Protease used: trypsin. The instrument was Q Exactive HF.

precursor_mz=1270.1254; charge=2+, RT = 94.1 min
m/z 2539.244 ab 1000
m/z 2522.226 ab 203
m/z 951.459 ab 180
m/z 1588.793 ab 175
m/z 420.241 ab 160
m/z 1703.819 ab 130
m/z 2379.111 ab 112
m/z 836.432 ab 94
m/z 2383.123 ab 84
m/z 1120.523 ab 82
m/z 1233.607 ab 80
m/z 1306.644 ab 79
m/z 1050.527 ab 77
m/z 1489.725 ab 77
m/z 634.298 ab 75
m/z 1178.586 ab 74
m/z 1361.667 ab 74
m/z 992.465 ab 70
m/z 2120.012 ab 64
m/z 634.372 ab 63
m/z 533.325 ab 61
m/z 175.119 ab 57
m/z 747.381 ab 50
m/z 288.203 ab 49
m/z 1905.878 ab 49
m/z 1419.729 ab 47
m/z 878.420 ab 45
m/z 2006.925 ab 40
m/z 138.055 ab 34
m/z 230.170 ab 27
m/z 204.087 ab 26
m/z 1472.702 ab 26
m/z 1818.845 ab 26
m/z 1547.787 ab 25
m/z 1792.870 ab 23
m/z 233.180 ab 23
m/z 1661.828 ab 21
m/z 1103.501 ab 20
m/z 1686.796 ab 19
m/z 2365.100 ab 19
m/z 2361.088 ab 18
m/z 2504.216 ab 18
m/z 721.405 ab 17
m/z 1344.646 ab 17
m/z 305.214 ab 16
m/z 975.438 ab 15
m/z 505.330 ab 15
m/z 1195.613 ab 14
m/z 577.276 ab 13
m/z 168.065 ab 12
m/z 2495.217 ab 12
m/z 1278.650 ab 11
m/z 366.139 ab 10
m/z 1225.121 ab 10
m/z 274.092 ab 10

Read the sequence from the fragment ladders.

A precursor at m/z 1270.1254 with charge 2+ means a neutral mass of 2538.236 Da.

Reading the y ions from the C-terminus, with water plus a proton (19.018) as the start:
y1 175.119: +156.101 = R
y2 288.203: +113.084 = L/I
y4 577.276: +289.073 = perhaps C(+57.02) + E (order unknown)
y5 634.298: +57.022 = G
y6 747.381: +113.083 = L/I
y7 878.420: +131.039 = M
y8 992.465: +114.045 = N
y9 1120.523: +128.058 = Q
y10 1233.607: +113.084 = L/I
y11 1361.667: +128.060 = Q
y12 1489.725: +128.058 = Q
y13 1588.793: +99.068 = V
y14 1703.819: +115.026 = D
y15 1818.845: +115.026 = D
y16 1905.878: +87.033 = S
y17 2006.925: +101.047 = T
y18 2120.012: +113.087 = L/I
Spacing between the final y ion and MH+: 419.23 = D with the terminal +304.21

For the b series, read from the N-terminus and start from a proton (1.007):
b1 420.241: +419.234 = D with the terminal +304.21
b2 533.325: +113.084 = L/I
b3 634.372: +101.047 = T
b4 721.405: +87.033 = S
b5 836.432: +115.027 = D
b6 951.459: +115.027 = D
b7 1050.527: +99.068 = V
b8 1178.586: +128.059 = Q
b9 1306.644: +128.058 = Q
b10 1419.729: +113.085 = L/I
b11 1547.787: +128.058 = Q
b12 1661.828: +114.041 = N
b13 1792.870: +131.042 = M

Partial sequence: (tmtpro)-DLTSDDVQQLQNMLG[gap 289.073]LR. Mass does not tell L from I, so L stands for either.

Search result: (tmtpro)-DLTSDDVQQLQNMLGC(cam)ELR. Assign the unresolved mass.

289.073 = C(cam)E (calculated 289.073)
Whole peptide: calculated 2538.238 Da, measured 2538.236.

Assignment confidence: 99%
Assignments: y1 at 175.119; y2 at 288.203; intact tag at 305.214; b1 at 420.241; a2 at 505.330; b2 at 533.325; y4 at 577.276; y5 at 634.298; b3 at 634.372; b4 at 721.405; y6 at 747.381; b5 at 836.432; y7 at 878.420; b6 at 951.459; y8-NH3 at 975.438; y8 at 992.465; b7 at 1050.527; y9-NH3 at 1103.501; y9 at 1120.523; b8 at 1178.586; y10 at 1233.607; a9 at 1278.650; b9 at 1306.644; y11-NH3 at 1344.646; y11 at 1361.667; b10 at 1419.729; y12-NH3 at 1472.702; y12 at 1489.725; b11 at 1547.787; y13 at 1588.793; b12 at 1661.828; y14-NH3 at 1686.796; y14 at 1703.819; b13 at 1792.870; y15 at 1818.845; y16 at 1905.878; y17 at 2006.925; y18 at 2120.012; p at 2539.244